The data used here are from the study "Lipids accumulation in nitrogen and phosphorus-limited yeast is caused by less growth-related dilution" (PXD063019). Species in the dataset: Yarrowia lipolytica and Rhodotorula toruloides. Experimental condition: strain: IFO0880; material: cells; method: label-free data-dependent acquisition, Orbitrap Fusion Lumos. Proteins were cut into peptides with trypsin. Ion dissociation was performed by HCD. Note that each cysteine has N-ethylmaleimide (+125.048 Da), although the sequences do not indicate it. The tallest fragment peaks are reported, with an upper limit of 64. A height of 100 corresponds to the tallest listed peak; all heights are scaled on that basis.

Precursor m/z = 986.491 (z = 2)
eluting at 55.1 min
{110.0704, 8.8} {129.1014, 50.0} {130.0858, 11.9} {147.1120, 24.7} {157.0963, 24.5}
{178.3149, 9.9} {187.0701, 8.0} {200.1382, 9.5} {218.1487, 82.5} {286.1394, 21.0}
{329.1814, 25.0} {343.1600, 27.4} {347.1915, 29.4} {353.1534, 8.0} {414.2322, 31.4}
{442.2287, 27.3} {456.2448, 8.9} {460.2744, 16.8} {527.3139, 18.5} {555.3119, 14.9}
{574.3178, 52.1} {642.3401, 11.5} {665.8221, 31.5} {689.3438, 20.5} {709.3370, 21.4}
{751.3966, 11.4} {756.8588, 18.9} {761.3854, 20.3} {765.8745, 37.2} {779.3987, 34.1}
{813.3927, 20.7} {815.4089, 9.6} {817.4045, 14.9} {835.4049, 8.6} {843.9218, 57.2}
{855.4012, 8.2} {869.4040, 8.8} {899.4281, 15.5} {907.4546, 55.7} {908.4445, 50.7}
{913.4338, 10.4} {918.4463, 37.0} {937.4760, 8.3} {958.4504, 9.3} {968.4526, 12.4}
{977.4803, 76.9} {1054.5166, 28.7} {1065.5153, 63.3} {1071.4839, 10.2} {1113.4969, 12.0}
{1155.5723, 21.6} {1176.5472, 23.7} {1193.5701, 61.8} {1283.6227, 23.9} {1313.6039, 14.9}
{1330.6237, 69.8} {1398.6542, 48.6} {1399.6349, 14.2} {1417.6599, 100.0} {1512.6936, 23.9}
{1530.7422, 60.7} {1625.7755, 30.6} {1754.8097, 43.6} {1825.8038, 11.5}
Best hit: GVEGVLSHQFTQN[Deamidated]NLEAK
Certainty: 98%
Mods: deamidation on N13
Elemental formula: C85H134N24O30
Bond coverage: 16 of 17
Order not fixed by the main ion series: G1-V2
Peak labels:
{110.0704, 8.8}(immonium H) {129.1014, 50.0}(a2) {130.0858, 11.9}(y1-NH3) {147.1120, 24.7}(y1) {157.0963, 24.5}(b2)
{178.3149, 9.9}(?) {187.0701, 8.0}(int. EG) {200.1382, 9.5}(y2-H2O) {218.1487, 82.5}(y2) {286.1394, 21.0}(b3)
{329.1814, 25.0}(y3-H2O) {343.1600, 27.4}(b4) {347.1915, 29.4}(y3) {353.1534, 8.0}(int. SHQ) {414.2322, 31.4}(a5)
{442.2287, 27.3}(b5) {456.2448, 8.9}(?) {460.2744, 16.8}(y4) {527.3139, 18.5}(a6) {555.3119, 14.9}(b6)
{574.3178, 52.1}(y5) {642.3401, 11.5}(b7) {665.8221, 31.5}(y11++) {689.3438, 20.5}(y6) {709.3370, 21.4}(y12++)
{751.3966, 11.4}(?) {756.8588, 18.9}(b14++) {761.3854, 20.3}(b8-H2O) {765.8745, 37.2}(y13++) {779.3987, 34.1}(b8)
{813.3927, 20.7}(b15++) {815.4089, 9.6}(y14++) {817.4045, 14.9}(y7) {835.4049, 8.6}(y15-NH3++) {843.9218, 57.2}(y15++)
{855.4012, 8.2}(?) {869.4040, 8.8}(b16-NH3++) {899.4281, 15.5}(y16-H2O++) {907.4546, 55.7}(b9) {908.4445, 50.7}(y16++)
{913.4338, 10.4}(b17++) {918.4463, 37.0}(y8) {937.4760, 8.3}(?) {958.4504, 9.3}(?) {968.4526, 12.4}(?)
{977.4803, 76.9}(prec-H2O++) {1054.5166, 28.7}(b10) {1065.5153, 63.3}(y9) {1071.4839, 10.2}(?) {1113.4969, 12.0}(?)
{1155.5723, 21.6}(b11) {1176.5472, 23.7}(y10-NH3) {1193.5701, 61.8}(y10) {1283.6227, 23.9}(b12) {1313.6039, 14.9}(y11-NH3)
{1330.6237, 69.8}(y11) {1398.6542, 48.6}(b13) {1399.6349, 14.2}(y12-H2O) {1417.6599, 100.0}(y12) {1512.6936, 23.9}(b14)
{1530.7422, 60.7}(y13) {1625.7755, 30.6}(b15) {1754.8097, 43.6}(b16) {1825.8038, 11.5}(?)